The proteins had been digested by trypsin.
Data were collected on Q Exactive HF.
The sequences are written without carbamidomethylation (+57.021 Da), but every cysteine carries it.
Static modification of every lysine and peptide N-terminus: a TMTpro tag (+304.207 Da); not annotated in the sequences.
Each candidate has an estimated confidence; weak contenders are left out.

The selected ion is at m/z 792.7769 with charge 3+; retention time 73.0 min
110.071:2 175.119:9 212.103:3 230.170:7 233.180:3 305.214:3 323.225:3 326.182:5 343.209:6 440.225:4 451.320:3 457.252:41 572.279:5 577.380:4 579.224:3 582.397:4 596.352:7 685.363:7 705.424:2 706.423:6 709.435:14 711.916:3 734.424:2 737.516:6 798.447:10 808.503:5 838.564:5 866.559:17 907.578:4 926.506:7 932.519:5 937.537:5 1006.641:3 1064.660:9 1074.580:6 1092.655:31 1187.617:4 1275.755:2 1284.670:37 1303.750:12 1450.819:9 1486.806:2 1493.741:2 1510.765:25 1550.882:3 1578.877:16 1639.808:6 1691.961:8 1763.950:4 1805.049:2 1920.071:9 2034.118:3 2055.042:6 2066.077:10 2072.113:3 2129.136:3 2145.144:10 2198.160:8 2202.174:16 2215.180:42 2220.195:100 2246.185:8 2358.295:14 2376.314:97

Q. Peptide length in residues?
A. A total of 15 residues.

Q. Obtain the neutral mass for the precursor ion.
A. Take the m/z, subtract 1.00728, multiply what remains by 3, and you get 2375.309 Da.

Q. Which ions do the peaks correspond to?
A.
* 175.119 = y1 +R
* 343.209 = y3 +PA
* 457.252 = y4 +N
* 572.279 = y5 +D
* 685.363 = y6 +L
* 798.447 = y7 +L
* 926.506 = y8 +Q
* 1187.617 = y10 +NF
* 1284.670 = y11 +P
* 1510.765 = y13 +PE
* 1639.808 = y14 +E
* 737.516 = b1 +K
* 866.559 = b2 +E
* 1092.655 = b4 +PE
* 1303.750 = b6 +PN
* 1450.819 = b7 +F
* 1578.877 = b8 +Q
* 1691.961 = b9 +L
* 1805.049 = b10 +L
* 1920.071 = b11 +D
* 2034.118 = b12 +N
* 326.182 = y3-NH3
* 440.225 = y4-NH3
* 1493.741 = y13-NH3
* 838.564 = a2
* 1064.660 = a4
* 1275.755 = a6
* 1550.882 = a8
* 2376.314 = precursor
* 212.103 = internal PN
* 305.214 = tag ion

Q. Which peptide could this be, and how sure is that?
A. KEPEPNFQLLDNPAR (secure)